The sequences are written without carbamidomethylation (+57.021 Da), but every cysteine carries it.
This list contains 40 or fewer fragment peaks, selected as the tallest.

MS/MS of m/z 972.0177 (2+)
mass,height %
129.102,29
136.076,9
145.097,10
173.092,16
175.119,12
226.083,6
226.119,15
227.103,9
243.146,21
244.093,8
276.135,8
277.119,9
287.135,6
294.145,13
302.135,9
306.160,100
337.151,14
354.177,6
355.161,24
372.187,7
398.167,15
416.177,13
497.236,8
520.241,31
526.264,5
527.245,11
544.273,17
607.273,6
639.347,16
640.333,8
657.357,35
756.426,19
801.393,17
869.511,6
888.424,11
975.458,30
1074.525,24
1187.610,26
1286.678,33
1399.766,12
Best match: TAENKIVIVSSPSPVDMR
Assignment confidence: confident
PTMs: none
Formula: C83H143N23O28S
Calculated monoisotopic mass: 1942.0194 Da
Precursor error: +0.8 ppm
Intensity explained: 73%
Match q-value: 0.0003
Measured neutral mass: 1942.021 Da
Fragment matches: y2 (306.16), b6 (657.36), y12 (1286.68), y9 (975.46), y11 (1187.61), y10 (1074.53), internal-NK (243.15), b7 (756.43), b5 (544.27), y7 (801.39), b2 (173.09), b6-H2O (639.35), b4-H2O (398.17), b4 (416.18), y13 (1399.77), y1 (175.12), y8 (888.42), b5-NH3 (527.25), a2 (145.10), b3 (302.14), b6-NH3 (640.33), internal-EN (244.09), internal-ENK (372.19), internal-ENK-H2O (354.18), b8 (869.51), internal-EN-H2O (226.08), b5-H2O (526.26)

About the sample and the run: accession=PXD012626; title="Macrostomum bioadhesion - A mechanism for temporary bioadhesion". organism=Macrostomum lignano. Recorded for this sample: strain: DV1. The protein sample was treated with trypsin for digestion. The instrument was Q Exactive, and the fragmentation method was HCD.